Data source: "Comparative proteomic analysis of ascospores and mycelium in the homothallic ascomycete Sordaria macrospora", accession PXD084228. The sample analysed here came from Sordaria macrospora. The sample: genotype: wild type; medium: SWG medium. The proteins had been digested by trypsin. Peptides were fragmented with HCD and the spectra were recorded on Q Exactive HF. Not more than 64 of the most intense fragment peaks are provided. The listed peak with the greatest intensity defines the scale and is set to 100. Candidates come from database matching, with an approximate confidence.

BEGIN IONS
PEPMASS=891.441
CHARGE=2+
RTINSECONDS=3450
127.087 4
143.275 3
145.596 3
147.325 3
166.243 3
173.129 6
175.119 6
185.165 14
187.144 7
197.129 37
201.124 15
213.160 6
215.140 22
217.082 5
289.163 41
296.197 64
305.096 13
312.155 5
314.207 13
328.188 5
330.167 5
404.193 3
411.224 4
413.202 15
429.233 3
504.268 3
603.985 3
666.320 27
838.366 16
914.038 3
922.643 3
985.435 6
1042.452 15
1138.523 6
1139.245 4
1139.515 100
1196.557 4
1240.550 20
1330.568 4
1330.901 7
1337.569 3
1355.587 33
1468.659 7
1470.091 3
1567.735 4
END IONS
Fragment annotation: 173.13 internal-TV-CO, 175.12 y1+, 185.17 internal-VI-CO, 187.14 a2+, 197.13 b2-H2O+, 201.12 internal-TV, 213.16 internal-VI, 215.14 b2+, 217.08 internal-DT, 289.16 y2+, 296.20 b3-H2O+, 312.16 internal-IDT-H2O, 314.21 b3+, 328.19 internal-VID, 330.17 internal-IDT, 404.19 y3+, 429.23 internal-TVID, 666.32 y5+, 838.37 y7+, 985.44 y8+, 1042.45 y9+, 1139.52 y10+, 1240.55 y11+, 1337.57 y12-H2O+, 1355.59 y12+, 1468.66 y13+, 1567.74 y14+
Best match: LTVIDTPGFGDYVN(deam)NR [95%]
Intensity explained: 85%
Cleavages seen: 12 of 15
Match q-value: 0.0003
Source protein: Septin-type G domain-containing protein (SMACR_02641, A0A8S9A615)
Position in protein: 92-107
Species: Sordaria macrospora
Precursor neutral mass: 1780.867 Da
Residues whose order the peaks leave open: L1-T2, G10-D11, Y12-V13